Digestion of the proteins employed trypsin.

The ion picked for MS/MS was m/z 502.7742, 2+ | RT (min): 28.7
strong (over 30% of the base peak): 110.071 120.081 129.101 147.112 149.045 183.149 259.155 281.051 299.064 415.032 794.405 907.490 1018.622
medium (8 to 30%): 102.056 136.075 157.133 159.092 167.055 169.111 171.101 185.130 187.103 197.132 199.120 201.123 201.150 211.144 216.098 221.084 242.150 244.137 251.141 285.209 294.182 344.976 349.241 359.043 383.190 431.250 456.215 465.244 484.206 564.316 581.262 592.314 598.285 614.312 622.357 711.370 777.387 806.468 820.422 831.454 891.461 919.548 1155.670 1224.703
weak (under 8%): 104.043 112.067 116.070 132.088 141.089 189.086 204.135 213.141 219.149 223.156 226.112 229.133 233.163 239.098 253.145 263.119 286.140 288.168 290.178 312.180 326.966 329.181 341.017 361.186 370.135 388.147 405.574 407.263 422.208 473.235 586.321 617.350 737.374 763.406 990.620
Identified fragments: imm(F) at 120.081; y1-H2O+ at 129.101; y1+ at 147.112; a2+ at 183.149; b2+ at 211.144; internal LGD at 286.140; y2+ at 294.182; internal TNI at 329.181; b4+ at 383.190; internal GDTN at 388.147; y3+ at 407.263; b6-NH3+ at 581.262; b6+ at 598.285; y5+ at 622.357; b7+ at 711.370; y6+ at 737.374; y7-NH3+ at 777.387; y7+ at 794.405; y8+ at 907.490
Assignment: PLGDTNIFK
Est. probability: 90%
Mods: none | Formula: C46H73N11O14 | Monoisotopic mass: 1003.5338 Da | Mass error: +0.0 ppm | Cleavages seen: 7 of 8 | Neutral mass: 1003.534 Da | Residues the ladder does not order: T5-N6